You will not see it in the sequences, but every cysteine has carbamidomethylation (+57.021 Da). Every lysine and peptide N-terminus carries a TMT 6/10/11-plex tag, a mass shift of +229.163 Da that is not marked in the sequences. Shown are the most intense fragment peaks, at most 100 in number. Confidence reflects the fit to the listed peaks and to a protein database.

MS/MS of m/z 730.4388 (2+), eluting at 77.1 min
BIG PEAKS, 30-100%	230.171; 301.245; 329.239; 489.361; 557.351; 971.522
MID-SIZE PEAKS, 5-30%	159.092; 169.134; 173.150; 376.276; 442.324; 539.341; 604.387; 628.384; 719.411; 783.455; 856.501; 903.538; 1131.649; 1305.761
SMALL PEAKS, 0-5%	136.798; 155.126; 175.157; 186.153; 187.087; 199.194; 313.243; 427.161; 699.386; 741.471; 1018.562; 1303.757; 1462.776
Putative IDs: {"VLDALDDIK": "firm"}
Mods: only the fixed ones
Monoisotopic mass: 1458.8699 Da
Mass error: -4.7 ppm
Intensity explained: 80%
Source protein: Carbonic anhydrase (cahz, Q92051)
Location: 159-167
Organism: Danio rerio
Marked peaks: tag ion 230.171, a1 301.245, b1 329.239, y1 376.276, b2 442.324, y2 489.361, b3-H2O 539.341, b3 557.351, y3 604.387, b4 628.384, y4 719.411, b5 741.471, b6 856.501, y6 903.538, b7 971.522, y7 1018.562, y8 1131.649

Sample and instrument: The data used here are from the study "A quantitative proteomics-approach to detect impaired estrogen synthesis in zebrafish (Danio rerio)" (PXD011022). Source species: Danio rerio. The protease here was trypsin. For these measurements the instrument was Q Exactive.